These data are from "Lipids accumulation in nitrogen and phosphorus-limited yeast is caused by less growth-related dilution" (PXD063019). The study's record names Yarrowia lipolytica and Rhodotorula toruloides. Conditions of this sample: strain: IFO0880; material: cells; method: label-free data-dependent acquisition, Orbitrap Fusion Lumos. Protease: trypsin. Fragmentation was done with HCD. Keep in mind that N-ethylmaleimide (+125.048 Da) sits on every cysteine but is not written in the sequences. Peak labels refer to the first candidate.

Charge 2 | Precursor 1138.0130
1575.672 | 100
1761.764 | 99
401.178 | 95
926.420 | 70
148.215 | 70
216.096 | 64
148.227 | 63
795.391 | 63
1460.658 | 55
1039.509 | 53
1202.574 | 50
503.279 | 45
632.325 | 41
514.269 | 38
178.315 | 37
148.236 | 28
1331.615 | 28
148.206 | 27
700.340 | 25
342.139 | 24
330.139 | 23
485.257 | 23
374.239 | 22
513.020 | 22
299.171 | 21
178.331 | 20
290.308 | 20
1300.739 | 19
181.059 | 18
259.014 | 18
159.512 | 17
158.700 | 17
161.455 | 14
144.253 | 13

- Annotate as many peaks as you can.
  y3 = 374.239 | y4 = 503.279 | y5 = 632.325 | y6 = 795.391 | y7 = 926.420 | y8 = 1039.509 | y9 = 1202.574 | y10 = 1331.615 | y11 = 1460.658 | y12 = 1575.672 | y13 = 1761.764 | b2 = 216.096 | b3 = 330.139 | b4 = 401.178 | b6 = 700.340 | NAL internal = 299.171

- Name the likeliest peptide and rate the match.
  SQNALWDEEYLMYEEVQK
Estimated confidence: almost certain

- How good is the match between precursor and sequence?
  -1.6 ppm, based on a calculated m/z of 1138.0148.

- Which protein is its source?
  Peptidyl-prolyl cis-trans isomerase-like 2 (Rt10032_c06g2907, A0A511KET8, Rhodotorula toruloides), residues 270 to 287 (not unique: other genes encoding it, 2).

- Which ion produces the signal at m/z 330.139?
  Peak at m/z 330.139, assigned b3: the first 3 residues (SQN), charge 1+.

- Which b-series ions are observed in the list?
  b2, b3, b4 and b6.